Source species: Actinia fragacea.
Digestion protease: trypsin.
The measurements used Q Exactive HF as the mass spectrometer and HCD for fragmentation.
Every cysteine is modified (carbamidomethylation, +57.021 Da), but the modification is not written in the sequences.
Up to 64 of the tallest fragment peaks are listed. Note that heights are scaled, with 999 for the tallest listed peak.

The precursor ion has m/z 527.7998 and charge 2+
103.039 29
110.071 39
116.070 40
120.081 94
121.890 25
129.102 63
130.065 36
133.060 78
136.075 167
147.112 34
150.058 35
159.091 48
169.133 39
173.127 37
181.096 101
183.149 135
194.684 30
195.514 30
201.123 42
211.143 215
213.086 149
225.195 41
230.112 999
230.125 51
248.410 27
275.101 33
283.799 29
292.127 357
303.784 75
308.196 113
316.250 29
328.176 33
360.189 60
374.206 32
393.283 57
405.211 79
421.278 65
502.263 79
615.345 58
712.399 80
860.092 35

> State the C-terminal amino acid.
That is asparagine (N).

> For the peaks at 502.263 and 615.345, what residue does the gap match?
That is a gap of 113.082, so it matches leucine or isoleucine (L/I) (residue mass 113.084).

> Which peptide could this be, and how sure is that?
  YQIPLPLPN (99%)

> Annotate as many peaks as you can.
y1	133.060
y2	230.112
b2	292.127
b3	405.211
b4	502.263
b5	615.345
b6	712.399
y2-NH3	213.086
b2-NH3	275.101
IP-CO internal	183.149
IP internal	211.143
PLP internal	308.196
IPLP internal	421.278
Y immonium	136.075

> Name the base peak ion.
It is y2 at m/z 230.112: the last 2 residues (PN), charge 1+.

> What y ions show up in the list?
y1 and y2.

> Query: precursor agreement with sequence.
The m/z should be 527.8002 in theory, so the error is -0.8 ppm.